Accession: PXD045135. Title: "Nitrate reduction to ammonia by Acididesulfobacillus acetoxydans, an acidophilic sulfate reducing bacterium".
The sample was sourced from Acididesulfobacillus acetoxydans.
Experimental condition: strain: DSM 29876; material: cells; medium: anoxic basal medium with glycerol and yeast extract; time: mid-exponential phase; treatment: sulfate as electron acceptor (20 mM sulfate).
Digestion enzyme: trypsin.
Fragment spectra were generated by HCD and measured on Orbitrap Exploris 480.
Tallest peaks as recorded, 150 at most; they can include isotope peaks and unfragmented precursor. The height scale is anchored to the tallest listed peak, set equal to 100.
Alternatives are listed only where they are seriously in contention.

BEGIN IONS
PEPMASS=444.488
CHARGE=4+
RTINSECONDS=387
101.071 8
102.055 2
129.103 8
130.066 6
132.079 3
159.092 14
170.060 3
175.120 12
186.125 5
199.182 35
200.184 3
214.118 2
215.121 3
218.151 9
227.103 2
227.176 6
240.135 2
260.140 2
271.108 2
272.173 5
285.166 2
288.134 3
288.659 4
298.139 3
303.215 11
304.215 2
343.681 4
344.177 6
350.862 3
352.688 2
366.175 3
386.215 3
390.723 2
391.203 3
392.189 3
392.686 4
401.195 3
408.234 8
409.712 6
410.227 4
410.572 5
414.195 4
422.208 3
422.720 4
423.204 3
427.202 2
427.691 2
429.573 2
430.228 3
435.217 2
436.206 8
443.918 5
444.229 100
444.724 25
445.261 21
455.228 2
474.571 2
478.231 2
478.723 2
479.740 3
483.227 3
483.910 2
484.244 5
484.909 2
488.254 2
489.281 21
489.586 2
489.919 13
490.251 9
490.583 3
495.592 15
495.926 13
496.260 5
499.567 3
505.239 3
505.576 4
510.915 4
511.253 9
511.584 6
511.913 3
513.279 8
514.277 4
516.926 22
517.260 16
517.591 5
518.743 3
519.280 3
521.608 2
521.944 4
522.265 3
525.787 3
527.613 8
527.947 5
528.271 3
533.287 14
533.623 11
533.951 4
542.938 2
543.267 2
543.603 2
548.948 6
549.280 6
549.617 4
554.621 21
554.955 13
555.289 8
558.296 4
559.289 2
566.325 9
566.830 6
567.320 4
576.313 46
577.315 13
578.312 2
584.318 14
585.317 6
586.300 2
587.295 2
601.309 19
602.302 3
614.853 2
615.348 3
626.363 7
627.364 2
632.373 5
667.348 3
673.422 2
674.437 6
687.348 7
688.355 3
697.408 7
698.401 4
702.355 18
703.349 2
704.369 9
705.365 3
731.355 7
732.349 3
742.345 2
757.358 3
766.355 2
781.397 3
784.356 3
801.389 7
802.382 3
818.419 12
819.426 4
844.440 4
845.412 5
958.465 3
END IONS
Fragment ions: imm(Q) = 101.071; imm(E) = 102.055; y1 = 175.120; a2 = 199.182; a2 M+1 = 200.184; b2 = 227.176; y5++ = 288.659; y2 = 303.215; y6-H2O++ = 343.681; y6-NH3++ = 344.177; y6++ = 352.688; y7-NH3++ = 401.195; y7++ = 409.712; y11+++ = 422.208; y8++ = 483.227; y4 = 489.281; int. QRVE = 513.279; y13+++ = 516.926; y13+++ M+1 = 517.260; y13+++ M+2 = 517.591; y9++ = 518.743; y14+++ = 554.621; y14+++ M+1 = 554.955; y14+++ M+2 = 555.289; y5-NH3 = 559.289; y5 = 576.313; y5 M+1 = 577.315; y6-NH3 = 687.348; y6-NH3 M+1 = 688.355; y6 = 704.369; y7-NH3 = 801.389; y7 = 818.419; y7 M+1 = 819.426
Candidate: LLQRVEAM(ox)NQSGEKR
Est. probability: 0.99
Calculated monoisotopic mass: 1773.9156 Da; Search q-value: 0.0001; Stretches of unproven order: Q3-R4, V5-E6, G12-E13